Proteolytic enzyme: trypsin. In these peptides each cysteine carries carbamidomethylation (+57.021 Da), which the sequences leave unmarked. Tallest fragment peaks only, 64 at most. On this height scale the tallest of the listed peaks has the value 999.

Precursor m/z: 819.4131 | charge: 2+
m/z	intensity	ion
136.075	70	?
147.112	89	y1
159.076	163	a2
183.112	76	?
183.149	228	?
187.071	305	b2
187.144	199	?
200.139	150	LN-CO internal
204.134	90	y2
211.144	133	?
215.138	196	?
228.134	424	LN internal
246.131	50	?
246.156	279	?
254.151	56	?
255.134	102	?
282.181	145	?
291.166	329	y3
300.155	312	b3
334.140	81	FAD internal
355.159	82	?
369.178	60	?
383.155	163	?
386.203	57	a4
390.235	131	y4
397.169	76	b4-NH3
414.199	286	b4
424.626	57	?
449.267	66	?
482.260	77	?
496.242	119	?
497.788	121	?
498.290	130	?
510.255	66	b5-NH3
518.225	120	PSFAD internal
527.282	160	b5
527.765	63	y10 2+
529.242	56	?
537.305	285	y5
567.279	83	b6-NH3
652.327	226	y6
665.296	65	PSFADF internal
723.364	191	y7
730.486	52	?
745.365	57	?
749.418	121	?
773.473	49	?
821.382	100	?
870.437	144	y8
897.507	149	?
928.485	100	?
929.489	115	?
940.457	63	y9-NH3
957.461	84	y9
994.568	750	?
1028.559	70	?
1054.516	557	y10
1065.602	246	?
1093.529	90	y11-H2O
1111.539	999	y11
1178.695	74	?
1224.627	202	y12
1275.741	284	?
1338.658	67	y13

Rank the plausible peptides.
DALNLGPSFADFVSGK
Confidence: 99%

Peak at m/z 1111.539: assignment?
The identity of the m/z 1111.539 peak is y11: the last 11 residues (GPSFADFVSGK), charge 1+.

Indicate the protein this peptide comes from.
Lipoyl synthase, mitochondrial (LIP5, P32875), residues 83 to 98.